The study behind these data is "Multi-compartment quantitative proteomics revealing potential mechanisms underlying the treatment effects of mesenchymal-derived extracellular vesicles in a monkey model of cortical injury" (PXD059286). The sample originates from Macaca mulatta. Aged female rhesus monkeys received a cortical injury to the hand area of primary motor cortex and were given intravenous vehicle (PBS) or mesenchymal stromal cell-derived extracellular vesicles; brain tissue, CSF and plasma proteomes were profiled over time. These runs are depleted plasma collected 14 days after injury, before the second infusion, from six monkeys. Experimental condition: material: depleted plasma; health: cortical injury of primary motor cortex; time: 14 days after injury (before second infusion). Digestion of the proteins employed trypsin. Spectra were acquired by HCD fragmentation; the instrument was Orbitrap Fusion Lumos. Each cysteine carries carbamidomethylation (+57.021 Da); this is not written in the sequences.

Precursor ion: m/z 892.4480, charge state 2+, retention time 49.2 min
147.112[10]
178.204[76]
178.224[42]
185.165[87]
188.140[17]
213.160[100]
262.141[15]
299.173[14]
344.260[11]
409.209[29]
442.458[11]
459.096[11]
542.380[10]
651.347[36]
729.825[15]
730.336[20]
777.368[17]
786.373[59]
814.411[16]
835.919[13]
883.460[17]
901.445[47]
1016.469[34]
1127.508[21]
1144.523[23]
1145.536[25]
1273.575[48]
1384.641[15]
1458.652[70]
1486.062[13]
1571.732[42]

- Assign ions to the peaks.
  b2 213.16 | a2 185.17 | y13 1458.65 | y14++ 786.37 | y11 1273.58 | y8 901.45 | y14 1571.73 | y6 651.35 | y9 1016.47 | y3 409.21 | y10 M+1 1145.54 | y10 1144.52 | y10-NH3 1127.51 | b8 883.46 | y14-H2O++ 777.37 | y7 814.41 | y2 262.14 | y13++ 729.83 | internal LGQ 299.17 | y1 147.11

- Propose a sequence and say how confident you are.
  IVLGQEQDSYGGKFDK (prob. 99%)